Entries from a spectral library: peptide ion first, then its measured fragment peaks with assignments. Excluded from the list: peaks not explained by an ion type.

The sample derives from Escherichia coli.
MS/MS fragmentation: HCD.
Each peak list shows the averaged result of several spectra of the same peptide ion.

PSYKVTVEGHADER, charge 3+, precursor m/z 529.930
102.0552 105 imm E
110.0715 999 imm H
112.0871 53 imm R-NH3
136.0757 497 imm Y
157.0972 151 a2
158.0924 51 y1-NH3
167.0816 79 b2-H2O
175.1190 262 y1
185.0920 130 b2
304.1613 417 y2
314.1463 42 y5²⁺
490.2256 86 y4
684.3054 141 y6
813.3481 110 y7
912.4152 55 y8
1013.4638 120 y9
1112.5303 56 y10
Assignment confidence: 99%